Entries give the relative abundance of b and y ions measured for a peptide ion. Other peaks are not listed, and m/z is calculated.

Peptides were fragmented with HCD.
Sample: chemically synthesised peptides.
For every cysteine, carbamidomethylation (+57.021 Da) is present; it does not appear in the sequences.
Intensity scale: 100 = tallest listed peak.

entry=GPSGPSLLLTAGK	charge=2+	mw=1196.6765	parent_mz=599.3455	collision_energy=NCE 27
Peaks
[147.113, 6] "y1+"
[155.081, 45] "b2+"
[204.134, 21] "y2+"
[242.114, 42] "b3+"
[275.171, 20] "y3+"
[299.135, 34] "b4+"
[376.219, 32] "y4+"
[396.188, 2] "b5+"
[450.282, 34] "y9++"
[478.792, 9] "y10++"
[483.220, 3] "b6+"
[489.303, 26] "y5+"
[522.308, 5] "y11++"
[570.835, 49] "y12++"
[596.304, 7] "b7+"
[602.387, 31] "y6+"
[709.388, 6] "b8+"
[715.471, 13] "y7+"
[802.503, 17] "y8+"
[822.472, 11] "b9+"
[899.556, 100] "y9+"
[923.520, 4] "b10+"
[956.578, 74] "y10+"
[994.557, 4] "b11+"
[1043.609, 90] "y11+"
[1051.578, 2] "b12+"
//

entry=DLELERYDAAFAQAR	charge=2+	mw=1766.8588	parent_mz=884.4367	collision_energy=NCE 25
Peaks
[175.119, 11] "y1+"
[229.118, 4] "b2+"
[246.156, 2] "y2+"
[358.161, 7] "b3+"
[374.215, 2] "y3+"
[445.252, 4] "y4+"
[471.245, 3] "b4+"
[553.262, 1] "b9++"
[584.797, 22] "y10++"
[588.780, 2] "b10++"
[592.320, 3] "y5+"
[600.288, 1] "b5+"
[649.318, 2] "y11++"
[662.314, 1] "b11++"
[663.357, 4] "y6+"
[697.833, 1] "b12++"
[705.860, 21] "y12++"
[734.394, 44] "y7+"
[756.389, 4] "b6+"
[770.381, 3] "y13++"
[797.381, 2] "b14++"
[826.923, 100] "y14++"
[849.421, 7] "y8+"
[919.452, 3] "b7+"
[1012.485, 8] "y9+"
[1034.479, 35] "b8+"
[1105.516, 3] "b9+"
[1176.553, 7] "b10+"
[1323.622, 5] "b11+"
[1394.659, 5] "b12+"
[1522.717, 3] "b13+"
[1593.754, 5] "b14+"
//

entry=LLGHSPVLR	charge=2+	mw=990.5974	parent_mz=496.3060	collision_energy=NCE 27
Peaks
[175.119, 8] "y1+"
[227.175, 15] "b2+"
[284.197, 3] "b3+"
[288.203, 2] "y2+"
[354.711, 36] "y6++"
[383.222, 100] "y7++"
[387.271, 1] "y3+"
[421.256, 12] "b4+"
[439.764, 52] "y8++"
[484.324, 38] "y4+"
[508.288, 10] "b5+"
[571.356, 49] "y5+"
[704.409, 1] "b7+"
[708.415, 8] "y6+"
[765.437, 53] "y7+"
[817.493, 2] "b8+"
[878.521, 4] "y8+"
//

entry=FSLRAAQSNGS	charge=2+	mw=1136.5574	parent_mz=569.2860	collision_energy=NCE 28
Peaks
[106.050, 8] "y1+"
[163.071, 17] "y2+"
[235.108, 15] "b2+"
[277.114, 8] "y3+"
[364.146, 12] "y4+"
[387.716, 11] "b7++"
[431.233, 9] "b8++"
[488.254, 14] "b9++"
[492.205, 5] "y5+"
[504.293, 15] "b4+"
[516.765, 40] "b10++"
[575.330, 10] "b5+"
[646.367, 45] "b6+"
[774.426, 100] "b7+"
[861.458, 30] "b8+"
[903.464, 7] "y9+"
[975.501, 22] "b9+"
[990.496, 5] "y10+"
//

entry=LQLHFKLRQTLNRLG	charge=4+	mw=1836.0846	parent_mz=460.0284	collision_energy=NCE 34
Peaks
[189.123, 4] "y2+"
[242.150, 10] "b2+"
[459.267, 6] "y4+"
[460.282, 16] "b11+++"
[479.283, 5] "y8++"
[494.960, 51] "y12+++"
[532.655, 23] "y13+++"
[535.825, 21] "y9++"
[572.352, 4] "y5+"
[575.341, 6] "y14+++"
[599.873, 38] "y10++"
[673.399, 100] "y6+"
[673.407, 100] "y11++"
[741.936, 50] "y12++"
[801.458, 4] "y7+"
//

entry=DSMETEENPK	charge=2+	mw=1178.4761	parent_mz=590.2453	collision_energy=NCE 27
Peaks
[147.113, 2] "y1+"
[203.066, 22] "b2+"
[244.166, 19] "y2+"
[334.107, 12] "b3+"
[358.208, 11] "y3+"
[423.696, 1] "y7++"
[463.149, 10] "b4+"
[487.251, 16] "y4+"
[489.216, 22] "y8++"
[532.732, 1] "y9++"
[564.197, 4] "b5+"
[616.294, 27] "y5+"
[693.240, 1] "b6+"
[717.341, 100] "y6+"
[822.282, 2] "b7+"
[846.384, 87] "y7+"
[936.325, 1] "b8+"
[977.424, 26] "y8+"
//

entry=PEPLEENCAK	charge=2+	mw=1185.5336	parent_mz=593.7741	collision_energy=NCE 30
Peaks
[147.113, 7] "y1+"
[218.150, 2] "y2+"
[227.103, 61] "b2+"
[324.155, 2] "b3+"
[378.181, 3] "y3+"
[432.200, 2] "y7++"
[437.239, 2] "b4+"
[480.726, 100] "y8++"
[492.223, 6] "y4+"
[545.248, 2] "y9++"
[621.266, 10] "y5+"
[750.309, 25] "y6+"
[809.368, 1] "b7+"
[863.393, 11] "y7+"
[960.445, 88] "y8+"
[1089.488, 4] "y9+"
//

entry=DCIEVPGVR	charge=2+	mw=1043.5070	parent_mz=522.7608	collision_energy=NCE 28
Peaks
[175.119, 3] "y1+"
[214.634, 1] "y4++"
[276.065, 74] "b2+"
[331.209, 3] "y3+"
[385.232, 2] "y7++"
[389.149, 15] "b3+"
[428.262, 67] "y4+"
[465.247, 4] "y8++"
[518.192, 19] "b4+"
[527.330, 34] "y5+"
[617.260, 5] "b5+"
[656.373, 100] "y6+"
[769.457, 74] "y7+"
//

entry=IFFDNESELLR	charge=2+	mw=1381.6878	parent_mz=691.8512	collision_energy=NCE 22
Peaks
[175.119, 10] "y1+"
[261.160, 58] "b2+"
[288.203, 7] "y2+"
[401.287, 7] "y3+"
[408.228, 7] "b3+"
[430.727, 1] "y7++"
[523.255, 6] "b4+"
[530.330, 5] "y4+"
[561.775, 40] "y9++"
[617.362, 20] "y5+"
[635.309, 28] "y10++"
[637.298, 2] "b5+"
[746.404, 9] "y6+"
[766.341, 4] "b6+"
[853.373, 1] "b7+"
[860.447, 15] "y7+"
[975.474, 28] "y8+"
[982.415, 2] "b8+"
[1095.499, 3] "b9+"
[1122.543, 100] "y9+"
[1208.583, 4] "b10+"
[1269.611, 8] "y10+"
//

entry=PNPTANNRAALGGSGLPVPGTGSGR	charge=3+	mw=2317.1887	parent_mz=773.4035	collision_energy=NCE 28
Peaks
[175.119, 3] "y1+"
[212.103, 51] "b2+"
[316.162, 19] "y7++"
[410.203, 3] "b4+"
[414.222, 15] "y9++"
[504.254, 3] "b10++"
[560.797, 5] "b11++"
[617.818, 3] "b13++"
[631.316, 57] "y7+"
[661.334, 7] "b14++"
[689.845, 18] "b15++"
[730.384, 4] "y8+"
[746.387, 28] "b16++"
[827.437, 100] "y9+"
[844.447, 9] "b18++"
[919.485, 9] "y20++"
[955.004, 6] "y21++"
[1000.519, 4] "b22++"
[1005.527, 7] "y22++"
[1054.054, 94] "y23++"
[1111.075, 6] "y24++"
[1378.682, 3] "b15+"
[1491.766, 10] "b16+"
//

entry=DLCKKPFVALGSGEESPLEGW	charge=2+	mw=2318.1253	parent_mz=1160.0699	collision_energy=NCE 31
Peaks
[205.097, 16] "y1+"
[229.118, 6] "b2+"
[262.119, 9] "y2+"
[389.149, 24] "b3+"
[391.161, 9] "y3+"
[601.298, 100] "y5+"
[645.339, 23] "b5+"
[688.330, 19] "y6+"
[816.409, 9] "b15++"
[859.925, 12] "b16++"
[889.460, 6] "b7+"
[908.451, 17] "b17++"
[964.993, 14] "b18++"
[988.528, 25] "b8+"
[1029.514, 25] "b19++"
[1058.025, 14] "b20++"
[1059.566, 14] "b9+"
[1172.650, 21] "b10+"
//

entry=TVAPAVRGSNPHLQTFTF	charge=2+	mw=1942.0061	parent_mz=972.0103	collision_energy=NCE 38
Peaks
[166.086, 4] "y1+"
[201.123, 66] "b2+"
[267.134, 12] "y2+"
[272.160, 15] "b3+"
[369.213, 2] "b4+"
[440.250, 1] "b5+"
[477.262, 8] "b10++"
[525.788, 3] "b11++"
[594.318, 35] "b12++"
[650.860, 16] "b13++"
[695.420, 5] "b7+"
[714.889, 8] "b14++"
[756.393, 13] "y6+"
[839.473, 5] "b9+"
[871.952, 2] "y16++"
[889.471, 3] "b17++"
[953.516, 100] "b10+"
[990.504, 2] "y8+"
[1050.569, 9] "b11+"
[1187.628, 24] "b12+"
[1300.712, 6] "b13+"
[1428.771, 2] "b14+"
//